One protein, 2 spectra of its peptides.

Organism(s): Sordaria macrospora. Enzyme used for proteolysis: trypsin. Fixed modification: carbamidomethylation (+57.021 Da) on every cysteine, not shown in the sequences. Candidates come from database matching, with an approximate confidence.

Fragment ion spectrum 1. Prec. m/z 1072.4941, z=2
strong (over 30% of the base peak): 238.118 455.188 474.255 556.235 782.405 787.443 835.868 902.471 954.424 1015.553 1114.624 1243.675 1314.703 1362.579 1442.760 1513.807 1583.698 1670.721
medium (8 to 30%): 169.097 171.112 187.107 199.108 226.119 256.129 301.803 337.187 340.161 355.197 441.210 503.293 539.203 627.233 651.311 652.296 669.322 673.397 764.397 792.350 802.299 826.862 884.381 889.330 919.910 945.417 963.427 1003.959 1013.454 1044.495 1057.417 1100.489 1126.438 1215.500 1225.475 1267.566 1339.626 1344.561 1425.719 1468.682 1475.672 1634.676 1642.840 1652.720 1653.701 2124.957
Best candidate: TPQNDLIFDSHAEDSPASVT
Confidence: 0.99
Annotated peaks:
474.255  y_5
1013.454  y_10
1100.489  y_11
1215.500  y_12
1362.579  y_13
1475.672  y_14
199.108  b_2
441.210  b_4
556.235  b_5
669.322  b_6
782.405  b_7
1044.495  b_9
1339.626  b_12
1468.682  b_13
1583.698  b_14
792.350  b_14^2
1670.721  b_15
835.868  b_15^2
919.910  b_17^2
963.427  b_18^2
1344.561  y_13-18
539.203  b_5-17
651.311  b_6-18
652.296  b_6-17
764.397  b_7-18
1652.720  b_15-18
1653.701  b_15-17
826.862  b_15-18^2
954.424  b_18-18^2
1003.959  b_19-18^2
171.112  a_2
169.097  internal-PA
187.107  internal-SV
226.119  internal-PQ
238.118  internal-SPA-18
256.129  internal-SPA
340.161  internal-PQN
355.197  internal-PASV
455.188  internal-PQND

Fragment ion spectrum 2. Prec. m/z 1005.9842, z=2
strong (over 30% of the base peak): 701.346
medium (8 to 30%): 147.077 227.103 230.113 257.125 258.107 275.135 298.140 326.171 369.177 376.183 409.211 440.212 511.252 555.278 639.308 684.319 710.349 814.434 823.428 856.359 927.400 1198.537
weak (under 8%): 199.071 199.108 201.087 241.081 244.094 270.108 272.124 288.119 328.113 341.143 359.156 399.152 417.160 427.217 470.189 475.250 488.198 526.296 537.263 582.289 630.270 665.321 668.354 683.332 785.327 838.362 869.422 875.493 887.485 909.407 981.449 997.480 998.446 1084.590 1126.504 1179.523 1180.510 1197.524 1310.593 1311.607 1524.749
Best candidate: ESEAAPEAAAAQALPEVTQQ
Confidence: 0.99
Annotated peaks:
147.077  y_1
275.135  y_2
376.183  y_3
475.250  y_4
701.346  y_6
814.434  y_7
417.160  b_4
488.198  b_5
785.327  b_8
856.359  b_9
927.400  b_10
998.446  b_11
1126.504  b_12
1197.524  b_13
257.125  y_2-18
258.107  y_2-17
359.156  y_3-17
683.332  y_6-18
684.319  y_6-17
199.071  b_2-18
328.113  b_3-18
399.152  b_4-18
470.189  b_5-18
838.362  b_9-18
909.407  b_10-18
1179.523  b_13-18
1180.510  b_13-17
997.480  precursor-17^2
199.108  internal-PE-28
201.087  internal-EA
227.103  internal-PE
230.113  internal-TQ
270.108  internal-SEA-18
272.124  internal-EAA
288.119  internal-SEA
298.140  internal-APE
326.171  internal-PEV
369.177  internal-EAAP
427.217  internal-PEVT
440.212  internal-PEAAA
511.252  internal-PEAAAA
555.278  internal-PEVTQ

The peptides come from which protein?
BTB domain-containing protein (SMACR_07310, A0A8S8ZHR1).